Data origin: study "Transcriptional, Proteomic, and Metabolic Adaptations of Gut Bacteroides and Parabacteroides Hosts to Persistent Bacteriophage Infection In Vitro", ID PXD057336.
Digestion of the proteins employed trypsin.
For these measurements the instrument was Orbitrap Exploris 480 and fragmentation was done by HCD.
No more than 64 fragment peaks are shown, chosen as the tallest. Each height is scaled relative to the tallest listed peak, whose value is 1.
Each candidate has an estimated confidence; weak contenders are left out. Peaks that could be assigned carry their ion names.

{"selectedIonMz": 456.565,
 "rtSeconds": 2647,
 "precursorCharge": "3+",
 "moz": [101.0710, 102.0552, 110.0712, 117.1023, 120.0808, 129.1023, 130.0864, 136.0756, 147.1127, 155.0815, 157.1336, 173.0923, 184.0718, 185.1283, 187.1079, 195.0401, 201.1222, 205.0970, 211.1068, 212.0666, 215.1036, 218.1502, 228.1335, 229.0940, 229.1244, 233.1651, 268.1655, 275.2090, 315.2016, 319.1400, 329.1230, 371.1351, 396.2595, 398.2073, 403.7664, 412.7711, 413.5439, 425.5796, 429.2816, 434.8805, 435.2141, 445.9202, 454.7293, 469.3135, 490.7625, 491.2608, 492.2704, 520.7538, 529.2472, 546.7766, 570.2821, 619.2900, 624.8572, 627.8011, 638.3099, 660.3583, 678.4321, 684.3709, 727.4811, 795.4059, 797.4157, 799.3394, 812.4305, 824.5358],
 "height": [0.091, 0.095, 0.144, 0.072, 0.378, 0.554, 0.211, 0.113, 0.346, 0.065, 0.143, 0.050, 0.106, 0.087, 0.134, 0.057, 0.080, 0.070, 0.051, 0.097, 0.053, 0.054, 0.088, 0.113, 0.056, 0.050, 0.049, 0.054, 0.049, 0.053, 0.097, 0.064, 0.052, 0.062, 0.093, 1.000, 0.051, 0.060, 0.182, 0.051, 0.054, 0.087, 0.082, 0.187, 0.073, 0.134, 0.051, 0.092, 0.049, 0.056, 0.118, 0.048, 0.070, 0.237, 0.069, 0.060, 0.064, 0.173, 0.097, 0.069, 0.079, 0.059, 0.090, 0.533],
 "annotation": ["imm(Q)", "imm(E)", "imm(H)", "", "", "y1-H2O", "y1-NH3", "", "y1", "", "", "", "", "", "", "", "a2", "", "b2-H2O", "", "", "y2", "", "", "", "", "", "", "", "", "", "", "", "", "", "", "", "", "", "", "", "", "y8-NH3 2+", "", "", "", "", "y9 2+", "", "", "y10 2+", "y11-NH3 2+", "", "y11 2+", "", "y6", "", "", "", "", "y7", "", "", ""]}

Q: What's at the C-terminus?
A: Lysine [K].

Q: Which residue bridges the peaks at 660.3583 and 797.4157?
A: The step is 137.0574; histidine (H) has residue mass 137.0589 and matches it.

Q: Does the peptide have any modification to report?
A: Nope.

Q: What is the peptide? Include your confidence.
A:
#1 IDVDQHEELAAK | almost certain, 99%

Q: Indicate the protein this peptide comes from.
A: Thioredoxin (HMPREF2531_00888, A0A139LSE2, Bacteroides intestinalis), residues 49 to 60 (other genes whose proteins hold it: 1).

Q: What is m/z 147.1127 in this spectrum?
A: Identity of m/z 147.1127: y1 - the last residue (K), charge 1+.

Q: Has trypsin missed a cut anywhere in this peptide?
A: The peptide contains none.